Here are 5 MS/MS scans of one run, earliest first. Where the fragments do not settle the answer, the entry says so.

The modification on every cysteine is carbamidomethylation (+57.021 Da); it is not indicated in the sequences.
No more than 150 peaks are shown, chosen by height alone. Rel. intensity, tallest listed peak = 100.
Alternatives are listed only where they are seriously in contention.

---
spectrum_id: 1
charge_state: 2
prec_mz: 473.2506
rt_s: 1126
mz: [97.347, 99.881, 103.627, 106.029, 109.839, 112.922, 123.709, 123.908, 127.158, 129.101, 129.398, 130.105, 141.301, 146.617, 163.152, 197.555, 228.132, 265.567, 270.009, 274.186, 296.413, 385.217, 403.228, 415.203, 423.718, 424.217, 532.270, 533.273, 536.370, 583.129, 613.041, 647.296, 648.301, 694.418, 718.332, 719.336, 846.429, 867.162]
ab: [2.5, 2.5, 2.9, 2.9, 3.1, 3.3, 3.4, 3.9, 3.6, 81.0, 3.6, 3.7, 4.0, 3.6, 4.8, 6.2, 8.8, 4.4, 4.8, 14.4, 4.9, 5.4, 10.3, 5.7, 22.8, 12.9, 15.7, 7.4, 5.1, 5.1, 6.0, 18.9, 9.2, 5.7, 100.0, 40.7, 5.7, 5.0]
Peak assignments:
- y2, 274.186
- y3-H2O, 385.217
- y3, 403.228
- y7-NH3(2+), 415.203
- y7(2+), 423.718
- y7(2+) iso1, 424.217
- y4, 532.270
- y4 iso1, 533.273
- y5, 647.296
- y5 iso1, 648.301
- y6, 718.332
- y6 iso1, 719.336
- y7, 846.429
Best candidate: VKADEEAR(me2)
How sure: very likely
Runners-up: none

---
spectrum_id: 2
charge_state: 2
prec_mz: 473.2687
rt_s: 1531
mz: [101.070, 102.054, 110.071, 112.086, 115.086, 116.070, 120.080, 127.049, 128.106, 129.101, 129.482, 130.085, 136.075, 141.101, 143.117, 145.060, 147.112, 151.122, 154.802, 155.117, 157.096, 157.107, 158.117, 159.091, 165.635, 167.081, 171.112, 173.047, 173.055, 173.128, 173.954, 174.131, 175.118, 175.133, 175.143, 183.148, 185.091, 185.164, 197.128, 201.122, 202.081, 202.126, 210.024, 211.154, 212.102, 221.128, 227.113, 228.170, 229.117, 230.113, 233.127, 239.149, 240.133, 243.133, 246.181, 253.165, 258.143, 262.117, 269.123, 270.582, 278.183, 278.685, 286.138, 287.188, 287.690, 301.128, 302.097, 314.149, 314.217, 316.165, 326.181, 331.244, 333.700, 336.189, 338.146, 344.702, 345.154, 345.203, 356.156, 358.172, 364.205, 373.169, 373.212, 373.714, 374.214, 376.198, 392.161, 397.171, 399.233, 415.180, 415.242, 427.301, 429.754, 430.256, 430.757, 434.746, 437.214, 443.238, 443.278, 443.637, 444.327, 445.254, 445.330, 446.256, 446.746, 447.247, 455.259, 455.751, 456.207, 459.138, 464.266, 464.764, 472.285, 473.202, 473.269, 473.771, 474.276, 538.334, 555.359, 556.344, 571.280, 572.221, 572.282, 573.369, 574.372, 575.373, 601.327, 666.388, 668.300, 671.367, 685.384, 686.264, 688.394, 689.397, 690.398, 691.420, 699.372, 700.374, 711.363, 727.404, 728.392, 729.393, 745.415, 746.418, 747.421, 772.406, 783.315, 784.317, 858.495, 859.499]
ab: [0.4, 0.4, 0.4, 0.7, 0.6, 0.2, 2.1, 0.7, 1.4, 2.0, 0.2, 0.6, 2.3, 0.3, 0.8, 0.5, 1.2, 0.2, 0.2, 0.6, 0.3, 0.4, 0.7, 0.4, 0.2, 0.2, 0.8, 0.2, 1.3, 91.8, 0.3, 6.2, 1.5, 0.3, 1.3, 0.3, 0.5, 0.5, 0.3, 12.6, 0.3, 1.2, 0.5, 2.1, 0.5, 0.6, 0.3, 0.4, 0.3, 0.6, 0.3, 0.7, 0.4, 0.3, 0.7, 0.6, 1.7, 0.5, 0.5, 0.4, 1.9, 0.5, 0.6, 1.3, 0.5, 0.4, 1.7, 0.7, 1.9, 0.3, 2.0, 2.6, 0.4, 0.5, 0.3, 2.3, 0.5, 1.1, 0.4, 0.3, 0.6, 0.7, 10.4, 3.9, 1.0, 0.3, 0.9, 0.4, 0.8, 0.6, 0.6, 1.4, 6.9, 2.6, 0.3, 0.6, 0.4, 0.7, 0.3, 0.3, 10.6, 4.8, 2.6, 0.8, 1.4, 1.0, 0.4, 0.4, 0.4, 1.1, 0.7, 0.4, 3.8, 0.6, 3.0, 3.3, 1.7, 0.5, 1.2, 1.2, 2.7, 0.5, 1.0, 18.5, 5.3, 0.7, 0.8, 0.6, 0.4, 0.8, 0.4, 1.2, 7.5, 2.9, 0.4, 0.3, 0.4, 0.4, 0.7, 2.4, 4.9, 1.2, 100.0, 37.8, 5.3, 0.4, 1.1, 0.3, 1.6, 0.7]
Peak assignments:
- imm(E), 102.054
- y1-H2O, 129.101
- y1-NH3, 130.085
- int LG-CO, 143.117
- int GD-CO, 145.060
- y1, 147.112
- int LG, 171.112
- int GD, 173.055
- a2, 173.128
- a2 iso1, 174.131
- a2 iso2, 175.133
- b2, 201.122
- b2 iso1, 202.126
- b3-H2O, 240.133
- int EL, 243.133
- b3, 258.143
- y4-H2O(2+), 278.183
- y4-H2O(2+) iso1, 278.685
- int LGD, 286.138
- y4(2+), 287.188
- y4(2+) iso1, 287.690
- int GDE, 302.097
- y2-NH3, 314.217
- y2, 331.244
- y5-NH3(2+), 336.189
- y5(2+), 344.702
- y5(2+) iso1, 345.203
- y6-H2O(2+), 364.205
- b4, 373.169
- y6(2+), 373.212
- y6(2+) iso1, 373.714
- y6(2+) iso2, 374.214
- int LGDE, 415.180
- y3-NH3, 427.301
- y7(2+), 429.754
- y7(2+) iso1, 430.256
- y7(2+) iso2, 430.757
- y3, 444.327
- y3 iso1, 445.330
- prec-H2O(2+), 464.266
- prec-H2O(2+) iso1, 464.764
- prec(2+), 473.269
- prec(2+) iso1, 473.771
- prec(2+) iso2, 474.276
- y4-H2O, 555.359
- y4-NH3, 556.344
- y4, 573.369
- y4 iso1, 574.372
- y4 iso2, 575.373
- y5-NH3, 671.367
- y5, 688.394
- y5 iso1, 689.397
- y5 iso2, 690.398
- y6-H2O, 727.404
- y6-NH3, 728.392
- y6-NH3 iso1, 729.393
- y6, 745.415
- y6 iso1, 746.418
- y6 iso2, 747.421
- y7, 858.495
- y7 iso1, 859.499
Best candidate: SLGDELR(me2)K
How sure: very likely
Runners-up: none

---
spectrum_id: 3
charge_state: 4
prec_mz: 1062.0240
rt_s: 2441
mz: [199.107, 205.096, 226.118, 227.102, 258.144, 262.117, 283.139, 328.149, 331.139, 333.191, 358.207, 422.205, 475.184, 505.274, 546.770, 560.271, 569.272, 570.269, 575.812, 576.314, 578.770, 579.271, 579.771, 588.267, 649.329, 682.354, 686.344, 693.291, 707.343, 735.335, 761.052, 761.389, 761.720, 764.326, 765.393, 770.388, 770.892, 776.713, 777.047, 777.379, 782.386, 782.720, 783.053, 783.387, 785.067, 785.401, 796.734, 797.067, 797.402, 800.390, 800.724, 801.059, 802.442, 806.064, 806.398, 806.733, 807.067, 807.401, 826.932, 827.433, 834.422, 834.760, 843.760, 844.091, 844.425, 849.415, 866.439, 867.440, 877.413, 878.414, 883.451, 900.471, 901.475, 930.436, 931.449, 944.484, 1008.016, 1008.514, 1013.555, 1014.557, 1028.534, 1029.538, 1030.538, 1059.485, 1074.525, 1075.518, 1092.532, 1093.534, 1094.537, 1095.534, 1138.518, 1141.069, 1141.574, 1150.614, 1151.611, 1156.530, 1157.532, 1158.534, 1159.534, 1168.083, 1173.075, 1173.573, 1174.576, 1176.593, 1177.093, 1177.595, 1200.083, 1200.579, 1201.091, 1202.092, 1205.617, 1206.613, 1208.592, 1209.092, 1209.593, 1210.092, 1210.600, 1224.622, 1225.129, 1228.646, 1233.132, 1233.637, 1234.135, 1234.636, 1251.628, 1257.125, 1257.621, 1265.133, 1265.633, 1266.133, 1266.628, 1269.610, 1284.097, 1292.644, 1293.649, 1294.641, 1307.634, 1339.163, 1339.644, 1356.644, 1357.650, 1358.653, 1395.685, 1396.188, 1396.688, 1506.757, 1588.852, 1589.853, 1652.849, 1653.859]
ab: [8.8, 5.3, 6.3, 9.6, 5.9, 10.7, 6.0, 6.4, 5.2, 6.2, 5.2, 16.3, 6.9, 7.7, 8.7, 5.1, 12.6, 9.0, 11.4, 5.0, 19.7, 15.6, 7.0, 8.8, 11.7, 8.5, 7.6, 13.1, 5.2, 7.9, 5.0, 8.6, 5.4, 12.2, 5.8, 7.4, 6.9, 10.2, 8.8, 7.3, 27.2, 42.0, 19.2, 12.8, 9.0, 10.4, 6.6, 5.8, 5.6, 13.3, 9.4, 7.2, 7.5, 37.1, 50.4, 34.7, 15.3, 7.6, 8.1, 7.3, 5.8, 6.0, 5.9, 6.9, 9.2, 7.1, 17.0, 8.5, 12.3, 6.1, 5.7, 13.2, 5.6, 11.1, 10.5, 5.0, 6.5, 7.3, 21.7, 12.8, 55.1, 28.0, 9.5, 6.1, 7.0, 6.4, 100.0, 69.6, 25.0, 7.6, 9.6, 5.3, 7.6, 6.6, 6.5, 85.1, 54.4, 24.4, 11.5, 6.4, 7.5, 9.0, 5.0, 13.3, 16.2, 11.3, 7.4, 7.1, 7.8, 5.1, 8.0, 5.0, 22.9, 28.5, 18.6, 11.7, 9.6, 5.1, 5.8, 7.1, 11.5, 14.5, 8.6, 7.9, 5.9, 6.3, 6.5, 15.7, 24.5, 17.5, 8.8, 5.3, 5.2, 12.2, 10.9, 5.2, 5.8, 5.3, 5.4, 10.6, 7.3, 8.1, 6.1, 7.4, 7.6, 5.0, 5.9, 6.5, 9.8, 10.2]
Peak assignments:
- int PE-CO, 199.107
- int FG, 205.096
- b2-NH3, 226.118
- int PE, 227.102
- y2-NH3, 258.144
- int FGG, 262.117
- int PET, 328.149
- b10(2+), 575.812
- b10(2+) iso1, 576.314
- y9(2+), 578.770
- y9(2+) iso1, 579.271
- y9(2+) iso2, 579.771
- b11(2+), 649.329
- b6, 686.344
- int PHQTND, 693.291
- b13-H2O(2+), 761.389
- b13(2+), 770.388
- b13(2+) iso1, 770.892
- b20(3+), 782.386
- b20(3+) iso1, 782.720
- b20(3+) iso2, 783.053
- b20(3+) iso3, 783.387
- b21(3+), 806.064
- b21(3+) iso1, 806.398
- b21(3+) iso2, 806.733
- b21(3+) iso3, 807.067
- b14(2+), 826.932
- b14(2+) iso1, 827.433
- b22(3+), 843.760
- b22(3+) iso1, 844.091
- b22(3+) iso2, 844.425
- b8-NH3, 883.451
- b8, 900.471
- b8 iso1, 901.475
- y7, 930.436
- b17(2+), 1008.016
- b17(2+) iso1, 1008.514
- b9, 1013.555
- b9 iso1, 1014.557
- y8, 1059.485
- y9-H2O, 1138.518
- b10, 1150.614
- b10 iso1, 1151.611
- y9, 1156.530
- y9 iso1, 1157.532
- y9 iso2, 1158.534
- y9 iso3, 1159.534
- b20(2+), 1173.075
- b20(2+) iso1, 1173.573
- b21-NH3(2+), 1200.083
- b21-NH3(2+) iso1, 1200.579
- b21-NH3(2+) iso2, 1201.091
- b21(2+), 1208.592
- b21(2+) iso1, 1209.092
- b21(2+) iso2, 1209.593
- b21(2+) iso3, 1210.092
- b22(2+), 1265.133
- b22(2+) iso1, 1265.633
- b22(2+) iso2, 1266.133
- b22(2+) iso3, 1266.628
- y10, 1269.610
- y11, 1356.644
- y11 iso1, 1357.650
- b24-NH3(2+), 1358.653
- b25(2+), 1395.685
- b25(2+) iso1, 1396.188
- b25(2+) iso2, 1396.688
- b14-CH4SO, 1588.852
- b14-CH4SO iso1, 1589.853
- b14, 1652.849
- b14 iso1, 1653.859
Best candidate: KNNSEITILHM(ox)LELPHQTNDAIFGGVSIPETM(diox)LFMQK
How sure: toss-up
Runners-up: KNNSEITILHM(ox)LELPHQTNDAIFGGVSIPETMLFM(diox)QK - toss-up

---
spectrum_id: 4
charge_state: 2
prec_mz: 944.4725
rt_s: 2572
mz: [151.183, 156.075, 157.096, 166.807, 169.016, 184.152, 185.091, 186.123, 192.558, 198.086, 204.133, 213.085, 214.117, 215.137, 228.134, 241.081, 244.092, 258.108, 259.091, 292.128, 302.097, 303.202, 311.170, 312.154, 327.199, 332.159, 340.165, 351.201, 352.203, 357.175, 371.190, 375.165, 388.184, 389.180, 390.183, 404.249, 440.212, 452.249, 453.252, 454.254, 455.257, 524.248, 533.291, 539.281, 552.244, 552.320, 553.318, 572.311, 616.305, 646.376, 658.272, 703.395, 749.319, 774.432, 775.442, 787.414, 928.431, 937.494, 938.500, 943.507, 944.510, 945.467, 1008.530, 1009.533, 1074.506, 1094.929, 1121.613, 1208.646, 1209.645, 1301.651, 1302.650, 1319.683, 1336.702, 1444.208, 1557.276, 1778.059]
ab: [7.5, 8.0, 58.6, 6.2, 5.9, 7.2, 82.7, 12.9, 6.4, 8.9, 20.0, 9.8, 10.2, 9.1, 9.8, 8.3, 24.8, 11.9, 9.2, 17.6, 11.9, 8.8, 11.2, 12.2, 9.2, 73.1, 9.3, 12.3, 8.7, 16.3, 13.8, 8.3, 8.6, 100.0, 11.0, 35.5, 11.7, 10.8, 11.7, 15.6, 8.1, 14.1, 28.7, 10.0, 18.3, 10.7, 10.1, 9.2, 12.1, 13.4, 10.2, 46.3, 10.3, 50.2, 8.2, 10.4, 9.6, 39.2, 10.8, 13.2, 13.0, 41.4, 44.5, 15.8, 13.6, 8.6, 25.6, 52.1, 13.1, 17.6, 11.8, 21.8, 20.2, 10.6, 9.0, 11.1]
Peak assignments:
- a2, 157.096
- b2, 185.091
- int YQ, 292.128
- y3, 303.202
- b3, 332.159
- int AGLE, 371.190
- b4, 389.180
- b4 iso1, 390.183
- y4, 404.249
- a5, 524.248
- y5, 533.291
- b5, 552.244
- y6, 646.376
- y7, 703.395
- b7-H2O, 749.319
- y8, 774.432
- y8 iso1, 775.442
- y9, 937.494
- y9 iso1, 938.500
- y10, 1008.530
- y10 iso1, 1009.533
- y11, 1121.613
- y12, 1208.646
- y12 iso1, 1209.645
- y13-NH3, 1319.683
- y13, 1336.702
Best candidate: (+26)-SAFGYQSLAYAGLETGVK
How sure: very likely
Runners-up: none

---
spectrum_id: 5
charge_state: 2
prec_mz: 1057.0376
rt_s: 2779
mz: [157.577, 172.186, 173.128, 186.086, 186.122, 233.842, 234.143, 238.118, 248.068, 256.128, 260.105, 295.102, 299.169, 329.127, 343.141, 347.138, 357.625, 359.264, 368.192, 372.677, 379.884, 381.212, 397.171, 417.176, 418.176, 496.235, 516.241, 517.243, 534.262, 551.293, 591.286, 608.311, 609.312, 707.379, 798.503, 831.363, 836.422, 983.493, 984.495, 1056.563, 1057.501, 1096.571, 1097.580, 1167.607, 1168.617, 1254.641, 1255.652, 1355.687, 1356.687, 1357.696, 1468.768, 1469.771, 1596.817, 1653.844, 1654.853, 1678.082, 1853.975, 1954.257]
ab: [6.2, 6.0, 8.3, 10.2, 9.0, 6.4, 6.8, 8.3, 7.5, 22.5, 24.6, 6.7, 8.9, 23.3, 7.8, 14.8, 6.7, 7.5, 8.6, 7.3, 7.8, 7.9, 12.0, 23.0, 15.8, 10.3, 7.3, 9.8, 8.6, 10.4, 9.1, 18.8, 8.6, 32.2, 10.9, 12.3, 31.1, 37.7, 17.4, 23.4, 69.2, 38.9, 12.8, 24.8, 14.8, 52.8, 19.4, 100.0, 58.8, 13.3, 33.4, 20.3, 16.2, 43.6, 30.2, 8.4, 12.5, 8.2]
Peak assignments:
- int GQ, 186.086
- y1-NH3, 186.122
- int CS, 248.068
- b2, 260.105
- int LGQ, 299.169
- b3-H2O, 329.127
- b3, 347.138
- int CSLG, 418.176
- b5, 517.243
- y4-NH3, 534.262
- y4, 551.293
- y5-NH3, 591.286
- y5, 608.311
- y5 iso1, 609.312
- y6, 707.379
- y7, 836.422
- y8, 983.493
- y8 iso1, 984.495
- y9, 1096.571
- y9 iso1, 1097.580
- y10, 1167.607
- y10 iso1, 1168.617
- y11, 1254.641
- y11 iso1, 1255.652
- y12, 1355.687
- y12 iso1, 1356.687
- y12 iso2, 1357.696
- y13, 1468.768
- y13 iso1, 1469.771
- y14, 1596.817
- y15, 1653.844
- y15 iso1, 1654.853
- y17, 1853.975
Best candidate: VCSLGQITSALFEVGGQYR(me2)
How sure: very likely
Runners-up: none

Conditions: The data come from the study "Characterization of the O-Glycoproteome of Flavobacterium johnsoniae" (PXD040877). This one is from Flavobacterium johnsoniae UW101. The study characterises the O-glycoproteome of the gliding Bacteroidota bacterium Flavobacterium johnsoniae, identifying glycosylation sites and the major glycan structure. Cells were fractionated into membrane (cell envelope), soluble and culture fluid fractions. Each fraction was separated by SDS-PAGE into 12 bands and analysed. Experimental condition: strain: UW101; material: soluble fraction; extract: SDS-PAGE gel bands, trypsin digest. For digestion, trypsin was used. Source instrument: Orbitrap Fusion Lumos.